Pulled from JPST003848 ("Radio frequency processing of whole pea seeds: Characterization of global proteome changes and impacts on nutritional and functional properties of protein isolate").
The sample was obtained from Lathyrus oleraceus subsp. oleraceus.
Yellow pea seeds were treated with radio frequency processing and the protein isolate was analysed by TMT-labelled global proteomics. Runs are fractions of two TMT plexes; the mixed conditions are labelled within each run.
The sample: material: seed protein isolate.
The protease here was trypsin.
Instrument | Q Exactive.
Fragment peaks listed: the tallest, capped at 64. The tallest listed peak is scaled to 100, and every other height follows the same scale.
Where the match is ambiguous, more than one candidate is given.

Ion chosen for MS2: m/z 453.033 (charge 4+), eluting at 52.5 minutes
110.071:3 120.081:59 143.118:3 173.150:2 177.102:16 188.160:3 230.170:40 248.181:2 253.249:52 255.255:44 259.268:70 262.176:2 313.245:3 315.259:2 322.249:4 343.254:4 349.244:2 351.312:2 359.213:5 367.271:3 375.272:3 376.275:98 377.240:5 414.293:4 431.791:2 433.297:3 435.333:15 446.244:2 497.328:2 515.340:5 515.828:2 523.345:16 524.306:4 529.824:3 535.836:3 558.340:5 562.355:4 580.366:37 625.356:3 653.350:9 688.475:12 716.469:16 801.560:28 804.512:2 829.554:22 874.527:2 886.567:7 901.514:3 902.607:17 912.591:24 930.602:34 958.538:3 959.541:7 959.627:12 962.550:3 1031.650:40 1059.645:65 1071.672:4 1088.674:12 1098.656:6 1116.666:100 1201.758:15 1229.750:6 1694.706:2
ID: [TMT6plex]-EK[TMT6plex]LTEGLGFK[TMT6plex]
Match probability: 99%
PTMs: a TMT 6/10/11-plex tag on the N-terminus, a TMT 6/10/11-plex tag on K2 and a TMT 6/10/11-plex tag on K10
Chemical formula: C75[13C]12H144N15[15N]3O22
Monoisotopic mass: 1808.1016 Da
Matched intensity: 67%
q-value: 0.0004
Measured neutral mass: 1808.103 Da
Marked peaks:
110.071 3 ?
120.081 59 imm. F
143.118 3 ?
173.150 2 ?
177.102 16 ?
188.160 3 ?
230.170 40 cleaved tag
248.181 2 ?
253.249 52 ?
255.255 44 ?
259.268 70 ?
262.176 2 y2++
313.245 3 ?
315.259 2 ?
322.249 4 ?
343.254 4 ?
349.244 2 ?
351.312 2 ?
359.213 5 b1
367.271 3 ?
375.272 3 ?
376.275 98 y1
377.240 5 ?
414.293 4 ?
431.791 2 ?
433.297 3 ?
435.333 15 ?
446.244 2 ?
497.328 2 ?
515.340 5 ?
515.828 2 ?
523.345 16 y2
524.306 4 ?
529.824 3 ?
535.836 3 ?
558.340 5 ?
562.355 4 y3-H2O
580.366 37 y3
625.356 3 ?
653.350 9 ?
688.475 12 a2
716.469 16 b2
801.560 28 a3
804.512 2 ?
829.554 22 b3
874.527 2 ?
886.567 7 ?
901.514 3 ?
902.607 17 a4
912.591 24 b4-H2O
930.602 34 b4
958.538 3 ?
959.541 7 ?
959.627 12 ?
962.550 3 y7-H2O
1031.650 40 a5
1059.645 65 b5
1071.672 4 ?
1088.674 12 a6
1098.656 6 b6-H2O
1116.666 100 b6
1201.758 15 a7
1229.750 6 b7
1694.706 2 ?